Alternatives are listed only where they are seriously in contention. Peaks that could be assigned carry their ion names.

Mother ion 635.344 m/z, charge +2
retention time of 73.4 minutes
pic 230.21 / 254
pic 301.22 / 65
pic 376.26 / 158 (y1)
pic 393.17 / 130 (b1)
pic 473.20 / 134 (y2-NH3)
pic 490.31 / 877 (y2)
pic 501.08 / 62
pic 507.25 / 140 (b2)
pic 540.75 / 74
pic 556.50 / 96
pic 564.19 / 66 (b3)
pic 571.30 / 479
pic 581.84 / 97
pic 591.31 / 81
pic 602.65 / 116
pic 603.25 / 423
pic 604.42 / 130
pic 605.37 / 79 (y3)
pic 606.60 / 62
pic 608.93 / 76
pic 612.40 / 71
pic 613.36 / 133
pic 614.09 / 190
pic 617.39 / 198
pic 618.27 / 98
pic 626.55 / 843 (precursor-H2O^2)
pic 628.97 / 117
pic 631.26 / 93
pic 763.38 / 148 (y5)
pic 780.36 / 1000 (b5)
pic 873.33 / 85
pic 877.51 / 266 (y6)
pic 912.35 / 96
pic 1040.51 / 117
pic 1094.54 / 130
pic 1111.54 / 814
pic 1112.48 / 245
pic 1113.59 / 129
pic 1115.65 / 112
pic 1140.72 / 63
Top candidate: [TMT6plex]-YNGTDNK[TMT6plex]
Probability: 99%
Competing matches: none close
PTMs: a TMT 6/10/11-plex tag on the N-terminus and a TMT 6/10/11-plex tag on K7; Elemental formula: C49[13C]8H90N12[15N]2O18; Calculated monoisotopic mass: 1268.6767 Da; Bonds covered: 6 of 6; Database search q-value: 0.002; Protein match: Aspartate aminotransferase, cytoplasmic (Got1, P13221); Species: Rattus norvegicus; Measured neutral mass: 1268.673 Da; Peptide ends: one end was not made by the enzyme

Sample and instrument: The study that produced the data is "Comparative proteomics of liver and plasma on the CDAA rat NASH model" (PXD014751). The sample comes from Rattus norvegicus. Liver homogenised, or plasma depleted of six abundant proteins; SDS denaturation, TCEP/iodoacetamide, acetone precipitation, trypsin/LysC digest, TMT labelling, high-pH reversed-phase fractionation into 8 fractions; nanoLC C18 75 cm, Orbitrap Fusion Lumos SPS-MS3. Conditions of this sample: strain: Han Wistar (RjHan:WI); time: 12 weeks on diet; diet: CDAA and CSAA animals mixed in one TMT plex. The proteins underwent trypsin digestion. Fragmentation was carried out by CID, with Orbitrap Fusion Lumos as the instrument. Fragment tolerance: 0.5 m/z.